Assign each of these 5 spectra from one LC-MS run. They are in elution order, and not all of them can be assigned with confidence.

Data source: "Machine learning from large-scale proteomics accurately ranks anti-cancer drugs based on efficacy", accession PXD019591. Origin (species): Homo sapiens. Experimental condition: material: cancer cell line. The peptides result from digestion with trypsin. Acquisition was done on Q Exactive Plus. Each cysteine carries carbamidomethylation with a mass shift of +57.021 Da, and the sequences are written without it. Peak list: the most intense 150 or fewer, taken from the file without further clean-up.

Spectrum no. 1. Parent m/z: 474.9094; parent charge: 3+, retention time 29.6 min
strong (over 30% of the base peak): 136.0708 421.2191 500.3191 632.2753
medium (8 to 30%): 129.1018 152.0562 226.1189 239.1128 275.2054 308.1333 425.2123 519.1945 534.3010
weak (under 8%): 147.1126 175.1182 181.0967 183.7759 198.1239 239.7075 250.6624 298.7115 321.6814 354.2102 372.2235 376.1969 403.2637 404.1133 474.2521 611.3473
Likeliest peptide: THS(+79.97)LLYQPQKK (highly likely, 95%)
Modifications: phosphorylation on S3
Molecular formula: C61H100N17O20P
Peak assignments:
mz,ion
129.10,y1-H2O
147.11,y1
198.12,int(QP-CO)
226.12,int(QP)
239.11,b2
250.66,y4(2+)
275.21,y2
308.13,b3-H3PO4
354.21,int(PQK)
403.26,y3
421.22,b4-H3PO4
500.32,y4
519.19,b4
534.30,b5-H3PO4
611.35,y5-NH3
632.28,b5

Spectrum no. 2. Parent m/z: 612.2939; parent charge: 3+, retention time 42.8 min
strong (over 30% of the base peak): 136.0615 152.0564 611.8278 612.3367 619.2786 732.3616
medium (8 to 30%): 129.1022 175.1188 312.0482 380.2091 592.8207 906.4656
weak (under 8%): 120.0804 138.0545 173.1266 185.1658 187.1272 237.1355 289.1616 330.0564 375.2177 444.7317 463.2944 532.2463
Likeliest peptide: HVILS(+79.97)GSTEVISNEGGR (about even, 40%); HVILSGS(+79.97)TEVISNEGGR (less likely, 35%); HVILSGST(+79.97)EVISNEGGR (less likely, 20%)
Peak assignments, assuming the first:
mz,ion
175.12,y1
237.14,b2
289.16,y3
532.25,y5
619.28,y6
732.36,y7
906.47,b9-H3PO4

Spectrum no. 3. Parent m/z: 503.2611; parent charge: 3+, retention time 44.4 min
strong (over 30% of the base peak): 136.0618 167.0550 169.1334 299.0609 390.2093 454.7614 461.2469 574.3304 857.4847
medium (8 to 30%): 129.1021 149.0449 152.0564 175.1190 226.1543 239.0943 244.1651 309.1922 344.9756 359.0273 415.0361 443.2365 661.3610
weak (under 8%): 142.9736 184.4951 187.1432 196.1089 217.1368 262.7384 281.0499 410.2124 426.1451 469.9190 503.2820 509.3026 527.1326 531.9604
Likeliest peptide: LMT(+79.97)PKPVSIATNR (almost certain, 99%)
Modifications: phosphorylation on T3
Molecular formula: C62H111N18O21PS
Peak assignments:
mz,ion
175.12,y1
217.14,a2
390.21,y3
426.15,b3
443.24,y4-H2O
461.25,y4
574.33,y5
661.36,y6
857.48,y8

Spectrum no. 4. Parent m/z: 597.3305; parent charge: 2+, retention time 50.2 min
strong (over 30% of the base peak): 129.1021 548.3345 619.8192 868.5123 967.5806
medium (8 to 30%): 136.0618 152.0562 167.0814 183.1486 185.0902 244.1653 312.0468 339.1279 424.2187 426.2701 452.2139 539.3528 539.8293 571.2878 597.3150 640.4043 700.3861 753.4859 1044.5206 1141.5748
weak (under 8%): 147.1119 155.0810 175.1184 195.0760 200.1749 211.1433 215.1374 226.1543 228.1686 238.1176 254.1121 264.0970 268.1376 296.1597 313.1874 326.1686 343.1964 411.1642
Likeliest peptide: KVDLTLLS(+79.97)PK (almost certain, 99%)
Modifications: phosphorylation on S8
Molecular formula: C51H93N12O18P
Peak assignments:
mz,ion
129.10,y1-H2O
147.11,y1
200.17,a2
211.14,b2-NH3
215.14,int(LT)
226.15,y2-H2O
228.17,b2
244.17,y2
313.19,y3-H3PO4
326.17,b3-NH3
343.20,b3
411.16,y3
426.27,y4-H3PO4
539.35,y5-H3PO4
548.33,prec-H3PO4(2+)
640.40,y6-H3PO4
753.49,y7-H3PO4
868.51,y8-H3PO4
967.58,y9-H3PO4

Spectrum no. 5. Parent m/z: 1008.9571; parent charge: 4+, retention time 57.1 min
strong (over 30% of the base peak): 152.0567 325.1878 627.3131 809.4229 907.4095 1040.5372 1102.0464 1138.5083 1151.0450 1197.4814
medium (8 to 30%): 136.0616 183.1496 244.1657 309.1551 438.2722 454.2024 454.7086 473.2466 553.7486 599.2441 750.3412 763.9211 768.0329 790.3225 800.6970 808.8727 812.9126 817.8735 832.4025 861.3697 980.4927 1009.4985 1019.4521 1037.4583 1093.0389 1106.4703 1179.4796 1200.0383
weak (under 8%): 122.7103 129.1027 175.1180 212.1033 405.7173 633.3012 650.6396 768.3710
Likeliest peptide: EGPTDHLESACPLNLPLQNNHTAADMYLS(+79.97)PVRS(+79.97)PK (about even, 55%)
Peak assignments:
mz,ion
129.10,y1-H2O
244.17,y2
325.19,int(PLN)
438.27,int(PLNL)
473.25,y8-H3PO4(2+)
599.24,b11(2+)
750.34,b7
808.87,b15-H2O(2+)
817.87,b15(2+)
832.40,y7-H3PO4
861.37,b8-H2O
1019.45,b10-H2O
1037.46,b10
1151.05,y20-H3PO4(2+)
1179.48,b11-H2O
1197.48,b11
1200.04,y20(2+)